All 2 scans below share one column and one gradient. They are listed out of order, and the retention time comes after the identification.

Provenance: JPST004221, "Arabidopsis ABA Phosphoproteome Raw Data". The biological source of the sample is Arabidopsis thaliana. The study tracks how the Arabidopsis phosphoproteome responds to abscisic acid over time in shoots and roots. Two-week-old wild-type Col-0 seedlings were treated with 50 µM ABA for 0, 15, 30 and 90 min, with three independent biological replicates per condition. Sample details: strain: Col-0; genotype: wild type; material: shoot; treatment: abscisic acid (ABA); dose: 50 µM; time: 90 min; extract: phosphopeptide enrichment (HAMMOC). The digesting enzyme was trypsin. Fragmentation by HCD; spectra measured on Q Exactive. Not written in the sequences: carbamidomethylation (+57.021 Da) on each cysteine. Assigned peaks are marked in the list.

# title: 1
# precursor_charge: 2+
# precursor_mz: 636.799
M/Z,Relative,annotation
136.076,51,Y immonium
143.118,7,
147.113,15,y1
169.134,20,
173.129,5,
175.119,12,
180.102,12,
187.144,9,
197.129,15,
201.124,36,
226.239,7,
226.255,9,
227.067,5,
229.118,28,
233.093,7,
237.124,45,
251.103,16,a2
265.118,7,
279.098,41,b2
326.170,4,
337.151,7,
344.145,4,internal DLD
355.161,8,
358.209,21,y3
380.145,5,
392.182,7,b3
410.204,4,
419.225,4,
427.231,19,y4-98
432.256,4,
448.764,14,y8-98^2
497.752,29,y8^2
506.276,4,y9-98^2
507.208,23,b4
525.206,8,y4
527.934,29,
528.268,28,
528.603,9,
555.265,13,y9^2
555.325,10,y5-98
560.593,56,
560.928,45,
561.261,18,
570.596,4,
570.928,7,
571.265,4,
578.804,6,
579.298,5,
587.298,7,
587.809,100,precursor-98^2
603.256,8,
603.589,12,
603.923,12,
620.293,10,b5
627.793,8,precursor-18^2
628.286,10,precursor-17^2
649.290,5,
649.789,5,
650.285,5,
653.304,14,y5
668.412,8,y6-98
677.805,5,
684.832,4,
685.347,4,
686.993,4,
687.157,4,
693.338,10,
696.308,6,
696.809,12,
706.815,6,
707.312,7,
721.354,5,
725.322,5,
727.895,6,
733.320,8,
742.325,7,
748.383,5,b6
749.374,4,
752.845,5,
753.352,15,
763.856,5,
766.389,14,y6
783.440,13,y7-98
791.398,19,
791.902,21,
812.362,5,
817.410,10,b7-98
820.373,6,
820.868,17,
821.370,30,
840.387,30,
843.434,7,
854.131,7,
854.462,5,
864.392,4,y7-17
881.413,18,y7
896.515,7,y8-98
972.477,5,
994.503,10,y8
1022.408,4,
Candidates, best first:
#1 YDLDIKS[Phospho]PNK (prob. 0.99)
Eluted at 45.8 min

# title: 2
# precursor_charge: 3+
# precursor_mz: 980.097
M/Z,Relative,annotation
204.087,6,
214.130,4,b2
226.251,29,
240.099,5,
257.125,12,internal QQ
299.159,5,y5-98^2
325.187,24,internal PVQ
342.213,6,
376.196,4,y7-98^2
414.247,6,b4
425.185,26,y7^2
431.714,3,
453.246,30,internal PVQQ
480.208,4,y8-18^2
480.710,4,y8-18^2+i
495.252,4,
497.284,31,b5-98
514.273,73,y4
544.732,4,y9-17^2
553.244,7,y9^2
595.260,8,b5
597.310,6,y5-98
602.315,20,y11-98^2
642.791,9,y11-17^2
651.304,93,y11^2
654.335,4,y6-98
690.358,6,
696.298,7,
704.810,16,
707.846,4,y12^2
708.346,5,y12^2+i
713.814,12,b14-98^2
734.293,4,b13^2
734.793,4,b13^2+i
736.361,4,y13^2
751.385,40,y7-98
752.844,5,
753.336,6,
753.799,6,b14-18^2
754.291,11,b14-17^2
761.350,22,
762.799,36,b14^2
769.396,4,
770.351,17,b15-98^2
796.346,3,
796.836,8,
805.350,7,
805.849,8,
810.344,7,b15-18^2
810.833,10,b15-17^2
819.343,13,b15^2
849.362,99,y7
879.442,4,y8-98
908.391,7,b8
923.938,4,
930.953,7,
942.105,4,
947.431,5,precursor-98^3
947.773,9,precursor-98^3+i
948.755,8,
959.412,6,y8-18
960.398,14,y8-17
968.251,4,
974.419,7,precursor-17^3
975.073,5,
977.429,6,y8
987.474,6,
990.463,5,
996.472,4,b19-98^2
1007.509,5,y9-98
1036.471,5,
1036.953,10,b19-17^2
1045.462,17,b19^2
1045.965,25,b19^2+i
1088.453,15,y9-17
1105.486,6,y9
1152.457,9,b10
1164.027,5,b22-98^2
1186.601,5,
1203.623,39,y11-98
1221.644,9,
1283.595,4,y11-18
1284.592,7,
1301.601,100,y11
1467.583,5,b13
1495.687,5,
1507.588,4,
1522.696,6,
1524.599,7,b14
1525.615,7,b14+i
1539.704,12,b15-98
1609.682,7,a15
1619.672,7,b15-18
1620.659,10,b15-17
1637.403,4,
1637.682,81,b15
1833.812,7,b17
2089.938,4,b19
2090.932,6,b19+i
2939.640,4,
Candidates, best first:
#1 GRVTT[Phospho]PSEEDSNNGLPVQQPGT[Phospho]PNQR (prob. 0.95)
Eluted at 55.5 min